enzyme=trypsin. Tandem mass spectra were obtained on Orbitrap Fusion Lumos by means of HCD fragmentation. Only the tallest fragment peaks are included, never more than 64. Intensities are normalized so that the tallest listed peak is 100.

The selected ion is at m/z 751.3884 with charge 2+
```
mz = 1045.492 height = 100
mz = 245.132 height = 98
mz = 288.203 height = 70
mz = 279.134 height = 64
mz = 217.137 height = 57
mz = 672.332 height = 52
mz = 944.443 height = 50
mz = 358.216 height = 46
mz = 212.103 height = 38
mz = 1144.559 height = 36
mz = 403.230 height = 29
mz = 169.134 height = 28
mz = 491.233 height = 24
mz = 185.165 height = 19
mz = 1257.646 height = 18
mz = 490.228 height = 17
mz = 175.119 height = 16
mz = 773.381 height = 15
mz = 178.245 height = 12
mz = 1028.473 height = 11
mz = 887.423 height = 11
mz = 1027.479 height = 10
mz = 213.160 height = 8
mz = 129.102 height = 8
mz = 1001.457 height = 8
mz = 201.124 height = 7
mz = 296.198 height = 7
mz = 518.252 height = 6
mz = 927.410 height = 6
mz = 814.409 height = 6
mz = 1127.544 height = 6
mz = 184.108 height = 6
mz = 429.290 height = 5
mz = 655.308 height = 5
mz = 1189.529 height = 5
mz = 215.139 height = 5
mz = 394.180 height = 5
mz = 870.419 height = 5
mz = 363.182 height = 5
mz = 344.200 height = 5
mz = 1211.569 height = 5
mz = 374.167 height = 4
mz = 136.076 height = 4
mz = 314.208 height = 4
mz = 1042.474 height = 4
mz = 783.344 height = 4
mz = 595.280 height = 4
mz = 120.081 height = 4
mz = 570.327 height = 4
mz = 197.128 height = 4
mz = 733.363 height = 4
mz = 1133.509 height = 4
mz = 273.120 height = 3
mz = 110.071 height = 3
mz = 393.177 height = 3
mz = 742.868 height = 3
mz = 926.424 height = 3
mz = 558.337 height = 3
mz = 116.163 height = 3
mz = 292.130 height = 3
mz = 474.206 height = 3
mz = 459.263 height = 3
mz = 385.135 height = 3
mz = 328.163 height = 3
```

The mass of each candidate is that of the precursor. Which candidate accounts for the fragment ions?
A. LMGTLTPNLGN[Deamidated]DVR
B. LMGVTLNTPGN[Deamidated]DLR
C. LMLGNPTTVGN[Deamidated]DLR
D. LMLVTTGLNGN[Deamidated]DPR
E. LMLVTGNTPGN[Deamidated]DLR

Option E.

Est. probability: 0.98
Ion assignments:
  175.119 y1
  288.203 y2
  403.230 y3
  518.252 y4
  672.332 y6
  773.381 y7
  887.423 y8
  944.443 y9
  1045.492 y10
  1144.559 y11
  1257.646 y12
  245.132 b2
  358.216 b3
  558.337 b5
  655.308 y6-NH3
  927.410 y9-NH3
  1027.479 y10-H2O
  1028.473 y10-NH3
  1127.544 y11-NH3
  217.137 a2
  742.868 prec-NH3(2+)
  185.165 LV-CO internal
  201.124 VT internal
  213.160 LV internal
  273.120 TGN internal
  296.198 LVT-H2O internal
  314.208 LVT internal
  344.200 MLV internal
  374.167 TGNT internal
  385.135 PGN[Deamidated]D internal